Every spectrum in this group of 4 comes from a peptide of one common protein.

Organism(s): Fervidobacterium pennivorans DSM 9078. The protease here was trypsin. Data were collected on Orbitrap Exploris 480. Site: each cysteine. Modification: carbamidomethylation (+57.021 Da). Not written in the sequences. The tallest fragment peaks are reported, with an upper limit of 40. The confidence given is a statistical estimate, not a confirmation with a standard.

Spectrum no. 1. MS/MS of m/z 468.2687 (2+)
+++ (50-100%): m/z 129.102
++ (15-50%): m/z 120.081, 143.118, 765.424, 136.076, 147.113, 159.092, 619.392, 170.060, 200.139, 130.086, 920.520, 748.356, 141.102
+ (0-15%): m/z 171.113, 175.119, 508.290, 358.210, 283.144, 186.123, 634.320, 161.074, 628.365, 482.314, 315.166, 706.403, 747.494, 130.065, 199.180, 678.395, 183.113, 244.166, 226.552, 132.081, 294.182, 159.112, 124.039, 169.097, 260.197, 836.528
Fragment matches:
175.12  y1+
508.29  y4+
678.40  y6+
765.42  y7+
171.11  b2+
315.17  b4+
143.12  a2+
136.08  imm Y
Potential peptides:
- AVSGIYLGR, probability 99%

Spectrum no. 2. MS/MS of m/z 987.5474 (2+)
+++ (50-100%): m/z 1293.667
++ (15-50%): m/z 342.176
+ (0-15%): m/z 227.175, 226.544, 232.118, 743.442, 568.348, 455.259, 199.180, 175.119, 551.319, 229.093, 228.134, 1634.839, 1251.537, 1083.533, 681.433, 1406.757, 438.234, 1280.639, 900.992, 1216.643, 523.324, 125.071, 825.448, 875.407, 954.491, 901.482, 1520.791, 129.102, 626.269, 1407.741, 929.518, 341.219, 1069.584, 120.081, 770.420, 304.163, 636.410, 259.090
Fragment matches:
175.12  y1+
825.45  y7+
954.49  y8+
1083.53  y9+
1293.67  y11+
1406.76  y12+
1520.79  y13+
1634.84  y14+
227.18  b2+
568.35  b5+
681.43  b6+
551.32  b5-NH3+
199.18  a2+
228.13  internal IN
229.09  internal NN
259.09  internal EE
341.22  internal LIN
342.18  internal INN
455.26  internal LINN
Potential peptides:
- ILINNIPIEEYSLSSLR, probability 99%

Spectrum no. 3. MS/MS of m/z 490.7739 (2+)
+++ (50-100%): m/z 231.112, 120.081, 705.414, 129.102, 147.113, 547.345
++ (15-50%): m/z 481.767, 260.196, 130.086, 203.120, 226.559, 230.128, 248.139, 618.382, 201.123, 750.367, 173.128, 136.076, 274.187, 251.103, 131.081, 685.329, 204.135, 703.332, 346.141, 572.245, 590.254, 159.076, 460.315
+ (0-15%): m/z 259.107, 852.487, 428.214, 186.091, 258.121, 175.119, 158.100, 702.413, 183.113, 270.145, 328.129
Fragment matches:
147.11  y1+
260.20  y2+
460.32  y4+
547.35  y5+
618.38  y6+
705.41  y7+
852.49  y8+
129.10  y1-H2O+
130.09  y1-NH3+
258.12  b2-H2O+
259.11  b2-NH3+
346.14  b3-NH3+
590.25  b6-H2O+
248.14  a2+
481.77  parent-H2O++
131.08  internal SA-CO
159.08  internal SA
173.13  internal SL-CO
183.11  internal SL-H2O
201.12  internal SL
120.08  imm F
Potential peptides:
- QFSASSLLK, probability 99%

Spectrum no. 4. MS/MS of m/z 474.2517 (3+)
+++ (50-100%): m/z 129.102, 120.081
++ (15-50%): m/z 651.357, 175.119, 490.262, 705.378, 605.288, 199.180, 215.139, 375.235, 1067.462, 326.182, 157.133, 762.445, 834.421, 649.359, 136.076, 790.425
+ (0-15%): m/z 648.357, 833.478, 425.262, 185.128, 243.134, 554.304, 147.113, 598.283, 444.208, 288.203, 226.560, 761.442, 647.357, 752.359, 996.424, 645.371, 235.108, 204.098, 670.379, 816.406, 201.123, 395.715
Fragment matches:
175.12  y1+
288.20  y2+
425.26  y3+
554.30  y4+
651.36  y5+
326.18  y5++
120.08  imm F
Potential peptides:
- M[Oxidation]KFFSLPEHIR, probability 98%

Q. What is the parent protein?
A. ABC-type multidrug transport system, ATPase and permease component (Ferpe_1072, H9UCD5).

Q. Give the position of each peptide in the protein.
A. MKFFSLPEHIR (1-11), AVSGIYLGR (134-142), QFSASSLLK (218-226), ILINNIPIEEYSLSSLR (395-411).

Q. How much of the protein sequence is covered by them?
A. 46 of 573 residues (8%).